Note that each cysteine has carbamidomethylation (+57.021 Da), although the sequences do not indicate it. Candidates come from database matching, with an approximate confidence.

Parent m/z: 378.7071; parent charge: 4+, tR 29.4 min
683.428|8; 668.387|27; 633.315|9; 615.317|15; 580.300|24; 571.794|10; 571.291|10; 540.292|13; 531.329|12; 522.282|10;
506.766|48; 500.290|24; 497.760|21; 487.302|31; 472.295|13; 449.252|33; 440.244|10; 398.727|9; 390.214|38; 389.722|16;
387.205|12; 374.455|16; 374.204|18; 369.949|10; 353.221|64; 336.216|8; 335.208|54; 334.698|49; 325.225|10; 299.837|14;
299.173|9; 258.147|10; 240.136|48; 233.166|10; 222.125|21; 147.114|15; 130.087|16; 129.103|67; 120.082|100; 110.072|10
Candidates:
1. (-17.03)-QKLFDTQHRVEK, probability 99%
Error: +6.6 ppm
Share of listed intensity explained: 89%
Cleavages seen: 8 of 11
From protein: tRNA wybutosine-synthesizing protein 2 homolog (TRMT12, Q53H54)
Species: Homo sapiens
Fragment ions:
120.082 → immonium F
129.103 → y1-H2O
353.221 → b3
335.208 → b3-H2O
334.698 → y5^2
240.136 → b2
506.766 → y8^2
390.214 → y6-NH3^2
449.252 → y7^2
668.387 → y5
500.290 → b4
580.300 → y9^2
497.760 → y8-H2O^2
222.125 → b2-H2O
374.204 → parent-H2O^4
389.722 → y6-H2O^2
374.455 → parent-H2O^4 iso1
130.087 → y1-NH3
615.317 → b5
147.114 → y1
299.837 → y7^3
472.295 → a4
531.329 → y4
387.205 → y9^3
325.225 → a3
571.794 → y9-H2O^2 iso1
440.244 → y7-H2O^2
258.147 → y2-H2O
110.072 → immonium H
571.291 → y9-H2O^2
522.282 → internal HRVE
398.727 → y6^2

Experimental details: The sample under study is from Homo sapiens. The protein sample was treated with trypsin for digestion. Peptides were fragmented with HCD.